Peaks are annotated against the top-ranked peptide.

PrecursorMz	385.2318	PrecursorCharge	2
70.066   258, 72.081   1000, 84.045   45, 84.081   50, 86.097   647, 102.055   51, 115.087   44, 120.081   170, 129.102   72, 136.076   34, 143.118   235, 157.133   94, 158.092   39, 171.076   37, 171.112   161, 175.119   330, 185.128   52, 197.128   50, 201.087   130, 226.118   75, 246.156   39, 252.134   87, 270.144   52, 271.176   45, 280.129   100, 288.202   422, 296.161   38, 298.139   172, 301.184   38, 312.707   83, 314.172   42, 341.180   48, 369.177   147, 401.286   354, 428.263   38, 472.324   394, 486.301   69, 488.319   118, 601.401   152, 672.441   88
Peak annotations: 175.119 y(1) +R | 288.202 y(2) +L | 401.286 y(3) +L | 472.324 y(4) +A | 298.139 b(3) +(pyro)-QSV | 369.177 b(4) +A | 158.092 y(1)-NH3 | 271.176 y(2)-NH3 | 280.129 b(3)-H2O | 84.045 a(1) | 171.076 a(2) | 270.144 a(3) | 341.180 a(4) | 143.118 internal VA-CO | 157.133 internal AL-CO | 171.112 internal VA | 185.128 internal AL | 72.081 immonium V | 86.097 immonium L/I
Shortlist:
1. (pyro)-QSVALLR (prob. 98%)
Mods: cyclisation to pyroglutamate on the N-terminus
Elemental formula: C34H60N10O10
Theoretical neutral mass: 768.4494 Da
Precursor error: -0.4 ppm
Share of listed intensity explained: 72%
Bonds covered: 4 of 6
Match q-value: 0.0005
Measured neutral mass: 768.449 Da
Order not fixed by the main ion series: Q1-V3

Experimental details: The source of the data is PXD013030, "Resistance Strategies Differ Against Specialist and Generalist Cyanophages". Experimental condition: organism: Synechococcus; treatment: cyanophage infection. Digestion enzyme: trypsin. Tandem mass spectra were obtained on Q Exactive by means of HCD fragmentation.